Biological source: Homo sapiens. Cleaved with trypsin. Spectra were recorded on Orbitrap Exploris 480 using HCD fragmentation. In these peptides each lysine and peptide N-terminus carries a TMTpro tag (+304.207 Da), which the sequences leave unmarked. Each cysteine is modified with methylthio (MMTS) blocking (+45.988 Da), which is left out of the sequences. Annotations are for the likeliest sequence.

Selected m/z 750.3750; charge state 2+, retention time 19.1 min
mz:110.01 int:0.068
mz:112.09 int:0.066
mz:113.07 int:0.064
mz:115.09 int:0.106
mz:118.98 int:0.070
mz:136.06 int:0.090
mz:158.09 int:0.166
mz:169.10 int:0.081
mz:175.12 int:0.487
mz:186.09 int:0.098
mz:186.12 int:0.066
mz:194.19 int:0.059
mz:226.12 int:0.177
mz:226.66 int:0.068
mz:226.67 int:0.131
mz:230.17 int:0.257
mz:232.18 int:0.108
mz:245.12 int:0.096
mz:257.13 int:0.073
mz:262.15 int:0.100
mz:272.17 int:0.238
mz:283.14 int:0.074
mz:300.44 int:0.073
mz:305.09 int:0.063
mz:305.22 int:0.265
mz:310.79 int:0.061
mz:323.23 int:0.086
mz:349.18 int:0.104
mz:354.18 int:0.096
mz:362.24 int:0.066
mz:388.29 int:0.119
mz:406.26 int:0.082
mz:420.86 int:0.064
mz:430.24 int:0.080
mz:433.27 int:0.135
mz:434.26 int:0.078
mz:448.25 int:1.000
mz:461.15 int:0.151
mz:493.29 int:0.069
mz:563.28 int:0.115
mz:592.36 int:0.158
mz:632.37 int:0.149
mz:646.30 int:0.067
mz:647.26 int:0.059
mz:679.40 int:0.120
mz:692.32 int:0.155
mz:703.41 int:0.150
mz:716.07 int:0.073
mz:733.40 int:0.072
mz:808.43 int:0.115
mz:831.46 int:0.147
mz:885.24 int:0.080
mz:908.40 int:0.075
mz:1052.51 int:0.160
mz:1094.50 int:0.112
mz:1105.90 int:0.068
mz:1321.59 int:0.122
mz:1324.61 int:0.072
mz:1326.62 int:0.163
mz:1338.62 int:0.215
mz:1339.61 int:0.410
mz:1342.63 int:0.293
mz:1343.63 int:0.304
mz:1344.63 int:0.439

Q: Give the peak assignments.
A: [(175.12, "y1"), (262.15, "y2"), (349.18, "y3"), (448.25, "y4"), (563.28, "y5"), (692.32, "y6"), (908.40, "y8"), (1094.50, "y10"), (406.26, "b1"), (493.29, "b2"), (592.36, "b3"), (679.40, "b4"), (808.43, "b5"), (1052.51, "b7"), (158.09, "y1-NH3"), (245.12, "y2-NH3"), (430.24, "y4-H2O"), (461.15, "internal-SEED"), (112.09, "imm R-NH3"), (305.22, "intact tag")]

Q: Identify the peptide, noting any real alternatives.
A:
- TSVSEEDVSSR	firm

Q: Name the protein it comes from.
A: PRKC apoptosis WT1 regulator protein (PAWR, Q96IZ0), residues 230 to 240.

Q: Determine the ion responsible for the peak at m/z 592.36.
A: The ion at m/z 592.36 is b3, corresponding to the first 3 residues (TSV), charge 1+.